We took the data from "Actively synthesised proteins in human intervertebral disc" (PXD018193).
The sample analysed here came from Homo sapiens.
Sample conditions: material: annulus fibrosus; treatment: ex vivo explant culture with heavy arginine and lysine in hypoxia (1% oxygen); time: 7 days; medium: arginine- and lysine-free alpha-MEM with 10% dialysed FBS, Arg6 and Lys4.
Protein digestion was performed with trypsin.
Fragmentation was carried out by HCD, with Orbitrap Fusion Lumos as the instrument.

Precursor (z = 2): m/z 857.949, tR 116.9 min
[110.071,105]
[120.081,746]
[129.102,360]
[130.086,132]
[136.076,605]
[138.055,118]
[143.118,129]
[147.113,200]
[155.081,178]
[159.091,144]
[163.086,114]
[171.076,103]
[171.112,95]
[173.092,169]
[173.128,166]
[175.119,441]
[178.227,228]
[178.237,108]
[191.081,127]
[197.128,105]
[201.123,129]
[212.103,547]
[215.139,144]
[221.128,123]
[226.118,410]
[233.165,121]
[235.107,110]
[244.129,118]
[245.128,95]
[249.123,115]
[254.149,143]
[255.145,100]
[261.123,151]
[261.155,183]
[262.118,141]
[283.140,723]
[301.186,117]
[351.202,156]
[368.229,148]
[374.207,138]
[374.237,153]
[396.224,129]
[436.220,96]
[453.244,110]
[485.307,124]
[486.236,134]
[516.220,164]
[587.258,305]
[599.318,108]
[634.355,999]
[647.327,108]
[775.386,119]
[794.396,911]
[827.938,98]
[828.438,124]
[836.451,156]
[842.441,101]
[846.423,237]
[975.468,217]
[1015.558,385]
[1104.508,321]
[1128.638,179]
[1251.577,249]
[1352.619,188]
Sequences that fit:
1) [+43.0058]-FNPNAIGVPQPYLNK - fairly confident
Mods: carbamylation on the N-terminus
Molecular formula: C79H119N21O22
Calculated monoisotopic mass: 1713.8839 Da
Matched intensity: 45%
Bond coverage: 8 of 14
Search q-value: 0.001
Protein: Cartilage intermediate layer protein 1 (CILP, O75339)
Protein positions: 842-856
Fragment matches:
* 120.081 = imm. F
* 129.102 = y1-H2O
* 130.086 = y1-NH3
* 136.076 = imm. Y
* 147.113 = y1
* 163.086 = a1
* 191.081 = b1
* 244.129 = y2-NH3
* 254.149 = internal GVP
* 261.155 = y2
* 283.140 = internal PNA
* 374.207 = internal PYL
* 374.237 = y3
* 396.224 = internal PNAI
* 453.244 = internal PNAIG
* 486.236 = internal PQPY
* 516.220 = b4
* 587.258 = b5
* 599.318 = internal PQPYL
* 634.355 = y5
* 842.441 = y7-NH3
* 1015.558 = y9
* 1128.638 = y10